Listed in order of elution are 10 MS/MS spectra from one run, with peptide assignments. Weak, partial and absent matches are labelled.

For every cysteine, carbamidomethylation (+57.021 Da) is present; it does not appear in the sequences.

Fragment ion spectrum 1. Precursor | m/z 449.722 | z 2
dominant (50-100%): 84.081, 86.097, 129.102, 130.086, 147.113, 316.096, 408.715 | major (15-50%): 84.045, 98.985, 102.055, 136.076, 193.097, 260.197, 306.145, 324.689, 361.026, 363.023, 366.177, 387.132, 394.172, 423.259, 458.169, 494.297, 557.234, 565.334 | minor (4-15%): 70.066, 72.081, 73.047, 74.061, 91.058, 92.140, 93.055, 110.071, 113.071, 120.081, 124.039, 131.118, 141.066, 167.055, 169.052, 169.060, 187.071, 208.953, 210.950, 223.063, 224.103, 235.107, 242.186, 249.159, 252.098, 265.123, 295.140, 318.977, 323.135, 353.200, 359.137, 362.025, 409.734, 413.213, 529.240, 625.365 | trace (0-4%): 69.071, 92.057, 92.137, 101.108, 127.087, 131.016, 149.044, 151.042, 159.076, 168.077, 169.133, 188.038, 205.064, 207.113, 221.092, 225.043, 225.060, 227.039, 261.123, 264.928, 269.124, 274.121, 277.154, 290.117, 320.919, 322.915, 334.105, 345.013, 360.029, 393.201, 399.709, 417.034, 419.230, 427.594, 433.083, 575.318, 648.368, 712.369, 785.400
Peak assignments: 147.113 [y1], 260.197 [y2], 423.259 [y3], 494.297 [y4], 565.334 [y5], 712.369 [y6], 187.071 [b2], 334.105 [b3], 129.102 [y1-H2O], 130.086 [y1-NH3], 242.186 [y2-H2O], 648.368 [y6-CH4SO], 169.060 [b2-H2O], 316.096 [b3-H2O], 387.132 [b4-H2O], 458.169 [b5-H2O], 102.055 [a1], 159.076 [a2], 205.064 [internal GM[+15.9949]], 207.113 [internal AY-CO], 235.107 [internal AY], 249.159 [internal YI-CO], 277.154 [internal YI], 290.117 [internal M[+15.9949]AA], 306.145 [internal AAY], 419.230 [internal AAYI], 84.045 [imm E-H2O], 84.081 [imm K-NH3], 86.097 [imm L/I], 101.108 [imm K], 136.076 [imm Y]
Possible identities:
#1 EGM[+15.9949]AAYIK (confident, 99%)

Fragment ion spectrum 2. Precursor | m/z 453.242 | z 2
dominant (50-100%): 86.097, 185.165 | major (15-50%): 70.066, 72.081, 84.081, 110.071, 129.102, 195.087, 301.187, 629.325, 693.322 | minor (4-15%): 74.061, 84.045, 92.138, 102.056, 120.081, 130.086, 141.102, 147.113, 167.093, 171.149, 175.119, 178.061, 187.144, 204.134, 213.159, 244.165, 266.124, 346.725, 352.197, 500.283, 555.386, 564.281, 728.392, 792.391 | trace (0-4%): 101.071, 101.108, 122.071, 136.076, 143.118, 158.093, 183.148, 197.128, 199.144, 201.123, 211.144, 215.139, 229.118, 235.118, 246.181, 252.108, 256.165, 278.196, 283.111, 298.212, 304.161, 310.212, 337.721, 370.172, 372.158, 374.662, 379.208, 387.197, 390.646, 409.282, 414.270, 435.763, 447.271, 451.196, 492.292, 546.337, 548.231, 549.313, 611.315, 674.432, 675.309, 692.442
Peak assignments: 175.119 [y1], 304.161 [y2], 451.196 [y3], 564.281 [y4], 693.322 [y5], 792.391 [y6], 213.159 [b2], 158.093 [y1-NH3], 387.197 [y3-CH4SO], 500.283 [y4-CH4SO], 629.325 [y5-CH4SO], 675.309 [y5-H2O], 728.392 [y6-CH4SO], 185.165 [a2], 201.123 [internal VE-CO], 229.118 [internal VE], 72.081 [imm V], 84.045 [imm E-H2O], 86.097 [imm L/I], 102.056 [imm E]
Possible identities:
#1 LVEIM[+15.9949]ER (confident, 99%)

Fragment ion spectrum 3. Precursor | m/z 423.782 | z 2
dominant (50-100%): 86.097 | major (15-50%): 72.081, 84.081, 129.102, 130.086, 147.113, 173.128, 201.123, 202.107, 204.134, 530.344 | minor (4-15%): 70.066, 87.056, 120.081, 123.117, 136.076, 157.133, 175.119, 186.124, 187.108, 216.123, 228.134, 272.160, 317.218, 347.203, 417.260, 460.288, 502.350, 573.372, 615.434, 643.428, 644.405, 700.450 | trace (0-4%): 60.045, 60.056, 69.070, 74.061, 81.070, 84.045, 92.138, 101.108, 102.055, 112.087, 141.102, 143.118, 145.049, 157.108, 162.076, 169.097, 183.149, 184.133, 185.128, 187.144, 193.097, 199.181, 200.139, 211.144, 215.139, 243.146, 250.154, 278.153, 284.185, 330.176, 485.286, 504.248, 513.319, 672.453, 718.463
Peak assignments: 147.113 [y1], 204.134 [y2], 317.218 [y3], 417.260 [b3], 530.344 [b4], 643.428 [b5], 700.450 [b6], 129.102 [y1-H2O], 130.086 [y1-NH3], 186.124 [y2-H2O], 187.108 [y2-NH3], 513.319 [b4-NH3], 502.350 [a4], 615.434 [a5], 672.453 [a6], 84.081 [imm K-NH3], 86.097 [imm L/I], 101.108 [imm K], 112.087 [imm R-NH3], 120.081 [imm F]
Possible identities:
#1 RLFILGK (confident, 98%)
Further peaks fit a co-eluting peptide: SLAIITAR (2+, m/z 422.77): 175.119 [y1], 201.123 [b2], 272.160 [b3], 347.203 [y3], 460.288 [y4], 573.372 [y5], 644.405 [y6]

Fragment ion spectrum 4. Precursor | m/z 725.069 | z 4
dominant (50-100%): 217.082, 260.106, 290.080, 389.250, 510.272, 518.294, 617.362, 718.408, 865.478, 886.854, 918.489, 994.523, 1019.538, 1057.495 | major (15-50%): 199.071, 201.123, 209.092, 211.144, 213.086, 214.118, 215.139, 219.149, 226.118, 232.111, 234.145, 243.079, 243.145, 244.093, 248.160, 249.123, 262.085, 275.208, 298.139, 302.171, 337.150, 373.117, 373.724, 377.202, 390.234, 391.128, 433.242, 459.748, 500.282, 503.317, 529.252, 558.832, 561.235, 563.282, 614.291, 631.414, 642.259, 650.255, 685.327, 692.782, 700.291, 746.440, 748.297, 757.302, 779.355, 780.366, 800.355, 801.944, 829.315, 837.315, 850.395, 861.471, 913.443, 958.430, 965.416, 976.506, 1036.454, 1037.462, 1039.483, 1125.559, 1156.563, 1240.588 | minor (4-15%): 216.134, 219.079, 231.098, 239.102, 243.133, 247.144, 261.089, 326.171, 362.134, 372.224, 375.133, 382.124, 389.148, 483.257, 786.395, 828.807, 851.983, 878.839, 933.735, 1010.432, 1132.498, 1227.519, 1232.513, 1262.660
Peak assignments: 275.208 [y2], 389.250 [y3], 518.294 [y4], 617.362 [y5], 718.408 [y6], 865.478 [y7], 433.242 [y7(2+)], 994.523 [y8], 1125.559 [y9], 563.282 [y9(2+)], 1240.588 [y10], 260.106 [b2], 389.148 [b3], 886.854 [b14(2+)], 372.224 [y3-NH3], 500.282 [y4-H2O], 976.506 [y8-H2O], 965.416 [b8-H2O], 232.111 [a2], 373.117 [internal CET-H2O], 375.133 [internal DMQ], 391.128 [internal CET]
Possible identities:
#1 VCETLENHYHDMQDMEFTVENKK (confident, 99%)

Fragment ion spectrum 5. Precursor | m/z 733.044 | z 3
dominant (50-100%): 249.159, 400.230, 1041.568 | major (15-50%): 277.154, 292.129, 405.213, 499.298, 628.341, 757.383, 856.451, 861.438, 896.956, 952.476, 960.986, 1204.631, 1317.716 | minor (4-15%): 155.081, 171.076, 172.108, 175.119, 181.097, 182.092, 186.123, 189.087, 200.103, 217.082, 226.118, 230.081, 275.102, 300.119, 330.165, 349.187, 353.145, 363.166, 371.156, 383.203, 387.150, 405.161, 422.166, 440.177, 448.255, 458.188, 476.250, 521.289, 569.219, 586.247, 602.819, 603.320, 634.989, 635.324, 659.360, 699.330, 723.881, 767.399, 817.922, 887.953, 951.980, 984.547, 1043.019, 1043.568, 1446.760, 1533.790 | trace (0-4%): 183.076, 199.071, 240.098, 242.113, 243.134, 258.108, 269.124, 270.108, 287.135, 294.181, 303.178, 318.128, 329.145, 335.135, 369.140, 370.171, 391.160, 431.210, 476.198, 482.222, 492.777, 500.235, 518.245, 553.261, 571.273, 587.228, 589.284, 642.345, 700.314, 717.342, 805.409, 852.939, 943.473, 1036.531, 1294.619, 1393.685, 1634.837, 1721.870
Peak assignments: 175.119 [y1], 303.178 [y2], 400.230 [y3], 499.298 [y4], 628.341 [y5], 757.383 [y6], 856.451 [y7], 984.547 [y8], 492.777 [y8(2+)], 1041.568 [y9], 521.289 [y9(2+)], 1204.631 [y10], 602.819 [y10(2+)], 1317.716 [y11], 659.360 [y11(2+)], 1446.760 [y12], 723.881 [y12(2+)], 1533.790 [y13], 767.399 [y13(2+)], 1634.837 [y14], 817.922 [y14(2+)], 1721.870 [y15], 861.438 [y15(2+)], 896.956 [y16(2+)], 960.986 [y17(2+)], 277.154 [b2], 405.213 [b3], 476.250 [b4], 383.203 [y3-NH3], 887.953 [y16-H2O(2+)], 951.980 [y17-H2O(2+)], 952.476 [y17-NH3(2+)], 249.159 [a2], 448.255 [a4], 171.076 [internal ST-H2O], 172.108 [internal QA-CO], 186.123 [internal GK], 189.087 [internal ST], 199.071 [internal SE-H2O], 200.103 [internal QA], 217.082 [internal SE], 226.118 [internal PQ], 243.134 [internal EL], 269.124 [internal QAS-H2O], 287.135 [internal QAS], 292.129 [internal YQ], 300.119 [internal TSE-H2O], 318.128 [internal TSE], 330.165 [internal SEL], 349.187 [internal YGK], 363.166 [internal YQA], 405.161 [internal STSE], 431.210 [internal TSEL], 603.320 [y10(2+) isotope]
Possible identities:
#1 IYQASTSELYGKVEEVPQR (confident, 99%)

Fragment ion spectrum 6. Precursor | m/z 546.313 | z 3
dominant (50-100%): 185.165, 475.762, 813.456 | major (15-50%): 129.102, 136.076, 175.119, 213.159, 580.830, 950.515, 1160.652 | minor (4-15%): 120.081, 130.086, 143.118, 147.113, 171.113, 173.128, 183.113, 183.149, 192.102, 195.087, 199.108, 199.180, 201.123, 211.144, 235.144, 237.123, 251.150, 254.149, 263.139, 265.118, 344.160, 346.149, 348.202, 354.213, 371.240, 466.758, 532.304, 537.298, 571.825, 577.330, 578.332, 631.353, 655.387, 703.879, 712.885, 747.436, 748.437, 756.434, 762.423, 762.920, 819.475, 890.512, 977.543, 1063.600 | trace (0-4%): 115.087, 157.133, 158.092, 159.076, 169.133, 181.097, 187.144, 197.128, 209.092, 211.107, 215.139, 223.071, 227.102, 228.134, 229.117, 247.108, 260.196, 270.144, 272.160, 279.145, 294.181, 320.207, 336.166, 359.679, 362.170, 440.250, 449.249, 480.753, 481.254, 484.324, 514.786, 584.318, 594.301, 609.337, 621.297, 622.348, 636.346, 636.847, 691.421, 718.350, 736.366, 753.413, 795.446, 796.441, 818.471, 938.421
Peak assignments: 175.119 [y1], 371.240 [y3], 484.324 [y4], 655.387 [y6], 756.434 [y7], 813.456 [y8], 950.515 [y9], 475.762 [y9(2+)], 1063.600 [y10], 532.304 [y10(2+)], 1160.652 [y11], 580.830 [y11(2+)], 631.353 [y12(2+)], 712.885 [y13(2+)], 762.423 [y14(2+)], 213.159 [b2], 158.092 [y1-NH3], 354.213 [y3-NH3], 795.446 [y8-H2O], 466.758 [y9-H2O(2+)], 571.825 [y11-H2O(2+)], 622.348 [y12-H2O(2+)], 703.879 [y13-H2O(2+)], 753.413 [y14-H2O(2+)], 185.165 [a2], 159.076 [internal GT], 169.133 [internal PV-CO], 171.113 [internal TP-CO], 181.097 [internal TP-H2O], 183.149 [internal PL-CO], 195.087 [internal HG], 197.128 [internal PV], 199.108 [internal TP], 211.144 [internal PL], 228.134 [internal NI], 235.144 [internal VY-CO], 237.123 [internal YT-CO], 247.108 [internal YT-H2O], 251.150 [internal LH], 263.139 [internal VY], 265.118 [internal YT], 344.160 [internal YTP-H2O], 348.202 [internal PLH], 362.170 [internal YTP], 449.249 [internal TPLH], 136.076 [imm Y], 762.920 [y14(2+) isotope]
Possible identities:
#1 IVYTPLHGTGNIPVR (tentative, 50%)
#2 IVYTPLHGTGNLPVR (tentative, 50%)

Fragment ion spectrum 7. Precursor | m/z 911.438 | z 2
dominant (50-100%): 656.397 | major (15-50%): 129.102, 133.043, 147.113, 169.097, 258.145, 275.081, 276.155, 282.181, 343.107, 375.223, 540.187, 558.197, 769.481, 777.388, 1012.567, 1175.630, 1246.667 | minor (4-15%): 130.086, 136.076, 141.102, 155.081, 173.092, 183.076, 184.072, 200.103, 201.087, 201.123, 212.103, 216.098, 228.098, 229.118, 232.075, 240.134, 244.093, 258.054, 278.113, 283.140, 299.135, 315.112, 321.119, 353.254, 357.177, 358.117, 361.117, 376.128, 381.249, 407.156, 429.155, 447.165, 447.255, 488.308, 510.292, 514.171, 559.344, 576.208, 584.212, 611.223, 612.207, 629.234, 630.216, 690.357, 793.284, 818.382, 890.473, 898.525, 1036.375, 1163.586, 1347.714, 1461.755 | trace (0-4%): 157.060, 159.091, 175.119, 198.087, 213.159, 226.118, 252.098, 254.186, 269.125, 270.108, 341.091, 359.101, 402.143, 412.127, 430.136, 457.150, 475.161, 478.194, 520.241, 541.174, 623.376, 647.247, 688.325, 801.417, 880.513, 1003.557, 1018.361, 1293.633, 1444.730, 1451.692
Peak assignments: 147.113 [y1], 276.155 [y2], 375.223 [y3], 488.308 [y4], 559.344 [y5], 656.397 [y6], 769.481 [y7], 898.525 [y8], 1012.567 [y9], 1175.630 [y10], 1246.667 [y11], 1347.714 [y12], 1461.755 [y13], 201.087 [b2], 361.117 [b3], 475.161 [b4], 576.208 [b5], 647.247 [b6], 129.102 [y1-H2O], 130.086 [y1-NH3], 258.145 [y2-H2O], 880.513 [y8-H2O], 1444.730 [y13-NH3], 183.076 [b2-H2O], 343.107 [b3-H2O], 457.150 [b4-H2O], 558.197 [b5-H2O], 629.234 [b6-H2O], 630.216 [b6-NH3], 793.284 [b7-NH3], 1036.375 [b9-NH3], 173.092 [a2], 447.165 [a4], 141.102 [internal PA-CO], 169.097 [internal PA], 198.087 [internal NT-H2O], 201.123 [internal VE-CO], 213.159 [internal IV], 216.098 [internal NT], 229.118 [internal VE], 232.075 [internal AC], 244.093 [internal NE], 275.081 [internal CN], 278.113 [internal YN], 282.181 [internal LPA], 357.177 [internal NEL], 358.117 [internal CNT-H2O], 376.128 [internal CNT], 381.249 [internal PAIV], 407.156 [internal YNE], 478.194 [internal AYNE], 510.292 [internal PAIVE], 520.241 [internal YNEL], 133.043 [imm C(cam)], 136.076 [imm Y]
Possible identities:
#1 EACNTAYNELPAIVEK (confident, 99%)

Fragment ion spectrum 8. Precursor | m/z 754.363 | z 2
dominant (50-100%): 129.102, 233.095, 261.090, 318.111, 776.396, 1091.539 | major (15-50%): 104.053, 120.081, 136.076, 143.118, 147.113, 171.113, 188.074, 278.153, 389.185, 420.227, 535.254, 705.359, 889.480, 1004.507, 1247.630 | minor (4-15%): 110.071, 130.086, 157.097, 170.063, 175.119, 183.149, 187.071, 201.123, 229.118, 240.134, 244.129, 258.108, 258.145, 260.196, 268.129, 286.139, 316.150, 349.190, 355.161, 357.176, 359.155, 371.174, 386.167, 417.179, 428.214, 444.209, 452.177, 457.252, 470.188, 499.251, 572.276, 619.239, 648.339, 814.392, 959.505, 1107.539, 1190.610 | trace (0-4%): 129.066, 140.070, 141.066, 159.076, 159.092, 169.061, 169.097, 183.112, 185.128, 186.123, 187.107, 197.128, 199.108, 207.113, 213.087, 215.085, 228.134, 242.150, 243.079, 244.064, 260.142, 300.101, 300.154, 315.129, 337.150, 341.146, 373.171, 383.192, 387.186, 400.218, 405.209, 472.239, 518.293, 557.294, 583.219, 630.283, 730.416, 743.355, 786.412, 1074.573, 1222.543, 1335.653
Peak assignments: 147.113 [y1], 278.153 [y2], 349.190 [y3], 420.227 [y4], 535.254 [y5], 648.339 [y6], 705.359 [y7], 776.396 [y8], 889.480 [y9], 1004.507 [y10], 1091.539 [y11], 1190.610 [y12], 1247.630 [y13], 261.090 [b2], 318.111 [b3], 417.179 [b4], 619.239 [b6], 129.102 [y1-H2O], 130.086 [y1-NH3], 260.142 [y2-H2O], 243.079 [b2-H2O], 300.101 [b3-H2O], 233.095 [a2], 389.185 [a4], 129.066 [internal AG], 143.118 [internal GI-CO], 157.097 [internal GV], 159.076 [internal EG-CO], 169.061 [internal EG-H2O], 169.097 [internal VS-H2O], 171.113 [internal GI], 185.128 [internal IA], 187.071 [internal EG], 187.107 [internal VS], 201.123 [internal DI-CO], 229.118 [internal DI], 242.150 [internal IAG], 244.129 [internal GVS], 258.108 [internal DAA], 268.129 [internal EGV-H2O], 286.139 [internal EGV], 300.154 [internal DIA], 316.150 [internal SDI], 357.176 [internal DIAG], 359.155 [internal GVSD], 373.171 [internal EGVS], 387.186 [internal SDIA], 104.053 [imm M]
Possible identities:
#1 MEGVSDIAGIDAAMK (confident, 99%)

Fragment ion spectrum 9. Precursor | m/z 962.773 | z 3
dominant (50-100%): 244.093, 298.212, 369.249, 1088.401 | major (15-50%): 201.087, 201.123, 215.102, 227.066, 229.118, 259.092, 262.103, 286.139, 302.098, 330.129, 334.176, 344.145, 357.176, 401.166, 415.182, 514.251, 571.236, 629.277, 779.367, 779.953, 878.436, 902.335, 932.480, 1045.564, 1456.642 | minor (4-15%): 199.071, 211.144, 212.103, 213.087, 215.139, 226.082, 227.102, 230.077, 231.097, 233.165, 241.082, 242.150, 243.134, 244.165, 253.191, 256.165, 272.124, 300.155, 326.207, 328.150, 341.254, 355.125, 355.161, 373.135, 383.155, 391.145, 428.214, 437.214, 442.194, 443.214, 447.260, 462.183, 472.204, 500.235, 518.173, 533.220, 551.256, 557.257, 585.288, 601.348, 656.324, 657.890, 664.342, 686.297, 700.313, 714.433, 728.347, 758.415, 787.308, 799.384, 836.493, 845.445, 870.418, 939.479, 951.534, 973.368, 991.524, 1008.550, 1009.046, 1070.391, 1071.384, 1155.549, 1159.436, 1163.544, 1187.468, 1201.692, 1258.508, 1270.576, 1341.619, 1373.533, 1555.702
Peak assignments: 262.103 [y2], 391.145 [y3], 462.183 [y4], 533.220 [y5], 298.212 [b3], 369.249 [b4], 939.479 [b9], 1155.549 [b11], 1270.576 [b12], 1341.619 [b13], 1456.642 [b14], 1555.702 [b15], 244.093 [y2-H2O], 373.135 [y3-H2O], 686.297 [y7-NH3], 341.254 [a4], 242.150 [internal AVA], 272.124 [internal AAE], 286.139 [internal ADV], 300.155 [internal IDA], 302.098 [internal DAD], 328.150 [internal PET], 330.129 [internal DVD], 344.145 [internal DID], 357.176 [internal ADVA], 401.166 [internal DADV], 415.182 [internal DIDA], 442.194 [internal PETN], 443.214 [internal DVDI], 571.236 [internal PETNE]
Possible identities:
#1 ALLAPETNESEDADVADVDIDAVAAEEN (fairly confident, 90%)

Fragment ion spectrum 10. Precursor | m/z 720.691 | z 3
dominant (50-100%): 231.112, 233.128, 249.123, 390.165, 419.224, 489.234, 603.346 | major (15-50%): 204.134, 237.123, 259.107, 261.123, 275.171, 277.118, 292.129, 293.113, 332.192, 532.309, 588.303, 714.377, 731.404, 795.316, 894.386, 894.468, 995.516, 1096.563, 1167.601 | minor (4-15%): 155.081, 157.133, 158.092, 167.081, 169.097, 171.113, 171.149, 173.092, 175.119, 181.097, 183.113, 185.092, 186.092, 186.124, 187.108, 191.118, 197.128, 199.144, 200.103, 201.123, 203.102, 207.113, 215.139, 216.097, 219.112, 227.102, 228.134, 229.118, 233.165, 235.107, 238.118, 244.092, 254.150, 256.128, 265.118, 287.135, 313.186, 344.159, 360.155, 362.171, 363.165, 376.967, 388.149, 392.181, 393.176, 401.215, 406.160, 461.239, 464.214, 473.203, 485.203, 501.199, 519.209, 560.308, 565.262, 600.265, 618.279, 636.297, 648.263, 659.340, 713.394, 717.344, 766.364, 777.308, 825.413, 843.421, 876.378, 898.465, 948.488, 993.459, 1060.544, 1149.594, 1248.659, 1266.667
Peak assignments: 204.134 [y2], 275.171 [y3], 332.192 [y4], 419.224 [y5], 532.309 [y6], 603.346 [y7], 731.404 [y8], 894.468 [y9], 995.516 [y10], 1096.563 [y11], 1167.601 [y12], 1266.667 [y13], 277.118 [b2], 406.160 [b3], 795.316 [b6], 894.386 [b7], 993.459 [b8], 186.124 [y2-H2O], 187.108 [y2-NH3], 401.215 [y5-H2O], 713.394 [y8-H2O], 714.377 [y8-NH3], 1149.594 [y12-H2O], 1248.659 [y13-H2O], 259.107 [b2-H2O], 388.149 [b3-H2O], 485.203 [b4-H2O], 648.263 [b5-H2O], 777.308 [b6-H2O], 876.378 [b7-H2O], 249.123 [a2], 155.081 [internal AT-H2O], 171.113 [internal VA], 171.149 [internal VV-CO], 173.092 [internal AT], 183.113 [internal IS-H2O], 185.092 [internal TT-H2O], 199.144 [internal VV], 200.103 [internal QA], 201.123 [internal IS], 203.102 [internal TT], 216.097 [internal SGA], 227.102 [internal EP], 229.118 [internal EV], 233.128 [internal PY-CO], 237.123 [internal TY-CO], 261.123 [internal PY], 265.118 [internal TY], 292.129 [internal YQ], 293.113 [internal YE], 313.186 [internal QAI], 363.165 [internal YQA], 390.165 [internal EPY], 392.181 [internal YEV], 393.176 [internal TYQ], 464.214 [internal TYQA], 489.234 [internal PYEV], 519.209 [internal EPYE], 588.303 [internal PYEVV], 659.340 [internal PYEVVA]
Possible identities:
#1 EFEPYEVVATTYQAISGAGK (confident, 99%)

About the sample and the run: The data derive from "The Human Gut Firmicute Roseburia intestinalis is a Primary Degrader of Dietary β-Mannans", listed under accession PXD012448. Sample organism: Roseburia intestinalis L1-82. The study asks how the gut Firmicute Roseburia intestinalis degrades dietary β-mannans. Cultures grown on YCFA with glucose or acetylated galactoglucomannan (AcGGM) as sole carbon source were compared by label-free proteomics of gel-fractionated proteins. The sample: strain: L1-82; genome: PRJNA30005; medium: YCFA with 0.5% glucose; time: mid-exponential phase. Proteolytic enzyme: trypsin. Fragmentation was carried out by HCD, with Q Exactive as the instrument.